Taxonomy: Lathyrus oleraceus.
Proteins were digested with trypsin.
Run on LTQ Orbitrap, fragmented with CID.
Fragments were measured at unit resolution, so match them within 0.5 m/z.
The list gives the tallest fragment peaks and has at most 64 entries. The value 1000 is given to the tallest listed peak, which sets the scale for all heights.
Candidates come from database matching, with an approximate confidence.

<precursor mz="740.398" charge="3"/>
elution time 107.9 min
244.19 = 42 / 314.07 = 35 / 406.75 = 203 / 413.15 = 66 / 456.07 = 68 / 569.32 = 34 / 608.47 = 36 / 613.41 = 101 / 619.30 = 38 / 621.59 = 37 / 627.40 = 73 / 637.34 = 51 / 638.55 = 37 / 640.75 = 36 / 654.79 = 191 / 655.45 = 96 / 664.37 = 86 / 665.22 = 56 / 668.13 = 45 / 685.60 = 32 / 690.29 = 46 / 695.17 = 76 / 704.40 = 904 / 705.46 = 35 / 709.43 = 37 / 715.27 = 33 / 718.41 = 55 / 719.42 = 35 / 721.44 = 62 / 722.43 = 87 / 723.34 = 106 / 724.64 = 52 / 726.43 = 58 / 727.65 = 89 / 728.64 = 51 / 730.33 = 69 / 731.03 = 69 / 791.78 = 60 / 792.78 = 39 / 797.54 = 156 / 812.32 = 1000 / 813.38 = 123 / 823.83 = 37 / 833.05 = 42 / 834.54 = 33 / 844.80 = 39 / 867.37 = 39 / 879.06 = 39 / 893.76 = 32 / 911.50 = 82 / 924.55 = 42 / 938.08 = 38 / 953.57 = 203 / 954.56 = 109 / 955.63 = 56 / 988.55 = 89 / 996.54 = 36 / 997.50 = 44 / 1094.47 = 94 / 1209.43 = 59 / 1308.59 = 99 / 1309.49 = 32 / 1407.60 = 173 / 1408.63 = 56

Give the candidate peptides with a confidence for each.
SLIPLLEQAEDVVPDDLQPK
Confidence: 0.99
Lower-ranked matches: -

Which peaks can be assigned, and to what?
y2 244.19
y6 715.27
y7 812.32
y7^2+ 406.75
y8 911.50
y13^2+ 727.65
y14^2+ 791.78
y17^2+ 953.57
b3 314.07
b6 637.34
b10 1094.47
b11 1209.43
b12 1308.59
b12^2+ 654.79
b13 1407.60
b13^2+ 704.40
b17^2+ 924.55
b18^2+ 988.55
y7 M+1 813.38
b12 M+1 1309.49
b13 M+1 1408.63

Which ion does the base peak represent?
Peak at m/z 812.32, assigned y7: the last 7 residues (PDDLQPK), charge 1+.

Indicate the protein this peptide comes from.
Nucleoside-triphosphatase (P52914, Pisum sativum), residues 98 to 117; the same sequence is also encoded elsewhere (other genes: 6).

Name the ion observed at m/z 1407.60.
mz=1407.60; ion=b13; description=the first 13 residues (SLIPLLEQAEDVV), charge 1+